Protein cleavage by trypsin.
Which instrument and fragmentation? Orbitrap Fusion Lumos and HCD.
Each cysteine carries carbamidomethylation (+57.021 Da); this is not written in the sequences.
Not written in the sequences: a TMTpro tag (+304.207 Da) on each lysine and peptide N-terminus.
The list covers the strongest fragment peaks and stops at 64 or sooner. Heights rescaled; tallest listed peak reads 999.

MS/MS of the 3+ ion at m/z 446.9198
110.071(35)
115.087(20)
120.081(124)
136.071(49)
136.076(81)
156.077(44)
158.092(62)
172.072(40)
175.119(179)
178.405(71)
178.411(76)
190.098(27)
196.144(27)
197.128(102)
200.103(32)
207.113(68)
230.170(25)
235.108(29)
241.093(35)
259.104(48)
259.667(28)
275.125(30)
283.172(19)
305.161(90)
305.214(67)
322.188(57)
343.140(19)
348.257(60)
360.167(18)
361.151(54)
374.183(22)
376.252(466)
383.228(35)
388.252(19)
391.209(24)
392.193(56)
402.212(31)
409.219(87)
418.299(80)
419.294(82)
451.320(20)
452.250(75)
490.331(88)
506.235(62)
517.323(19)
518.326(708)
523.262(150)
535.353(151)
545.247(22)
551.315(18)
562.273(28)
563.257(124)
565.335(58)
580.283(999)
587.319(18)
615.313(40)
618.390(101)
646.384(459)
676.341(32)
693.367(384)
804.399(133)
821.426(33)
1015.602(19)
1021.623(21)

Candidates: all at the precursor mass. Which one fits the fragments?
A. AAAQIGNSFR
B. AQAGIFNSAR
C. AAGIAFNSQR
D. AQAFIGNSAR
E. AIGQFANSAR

The answer is A, AAAQIGNSFR. For the b and y ions, the match counts are 10 for A, 2 for B, 2 for C, 2 for D and 2 for E.

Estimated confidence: secure, 99%
Annotation:
* 580.283 = y5
* 518.326 = b3
* 376.252 = b1
* 646.384 = b4
* 693.367 = y6
* 175.119 = y1
* 523.262 = y4
* 804.399 = y7-NH3
* 120.081 = immonium F
* 563.257 = y5-NH3
* 618.390 = a4
* 305.161 = y2-NH3
* 490.331 = a3
* 409.219 = y3
* 419.294 = a2
* 207.113 = int. SF-CO
* 305.214 = intact tag
* 158.092 = y1-NH3
* 506.235 = y4-NH3
* 348.257 = a1
* 322.188 = y2
* 392.193 = y3-NH3
* 259.104 = int. GNS
* 172.072 = int. GN
* 241.093 = int. GNS-H2O
* 821.426 = y7
* 200.103 = int. AQ
* 676.341 = y6-NH3
* 402.212 = y7-H2O^2
* 235.108 = int. SF
* 562.273 = y5-H2O
* 391.209 = y3-H2O